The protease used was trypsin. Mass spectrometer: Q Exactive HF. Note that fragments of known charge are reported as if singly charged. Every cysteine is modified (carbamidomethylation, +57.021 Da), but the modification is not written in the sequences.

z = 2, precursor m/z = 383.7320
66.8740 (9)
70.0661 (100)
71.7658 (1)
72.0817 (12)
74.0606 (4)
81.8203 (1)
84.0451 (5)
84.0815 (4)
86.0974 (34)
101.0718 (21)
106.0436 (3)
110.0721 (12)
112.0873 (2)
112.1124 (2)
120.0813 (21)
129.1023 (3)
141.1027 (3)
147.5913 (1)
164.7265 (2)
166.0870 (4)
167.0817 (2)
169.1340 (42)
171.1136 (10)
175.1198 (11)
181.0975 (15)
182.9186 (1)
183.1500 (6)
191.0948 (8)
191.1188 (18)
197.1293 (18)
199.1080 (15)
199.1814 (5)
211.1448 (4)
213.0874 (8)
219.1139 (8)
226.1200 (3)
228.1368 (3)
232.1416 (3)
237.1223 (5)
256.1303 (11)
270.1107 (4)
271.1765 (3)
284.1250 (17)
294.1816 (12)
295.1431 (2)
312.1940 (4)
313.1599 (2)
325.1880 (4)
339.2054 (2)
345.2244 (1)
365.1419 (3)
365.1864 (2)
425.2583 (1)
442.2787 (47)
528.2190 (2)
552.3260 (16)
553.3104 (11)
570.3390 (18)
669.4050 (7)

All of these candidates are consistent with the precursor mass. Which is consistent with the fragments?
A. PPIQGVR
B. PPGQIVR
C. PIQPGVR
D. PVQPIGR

Choose D, PVQPIGR.

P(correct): 99%
Peak identities: 70.0661 is immonium P; 442.2787 is y4+; 169.1340 is a2+; 86.0974 is immonium L/I; 101.0718 is immonium Q; 570.3390 is y5+; 197.1293 is b2+; 72.0817 is immonium V; 175.1198 is y1+; 553.3104 is y5-NH3+; 171.1136 is int. IG; 669.4050 is y6+; 183.1500 is int. PI-CO; 84.0451 is immonium Q-NH3; 325.1880 is b3+; 211.1448 is int. PI; 232.1416 is y2+; 226.1200 is int. QP; 228.1368 is int. VQ; 339.2054 is int. QPI; 112.0873 is immonium R-NH3; 345.2244 is y3+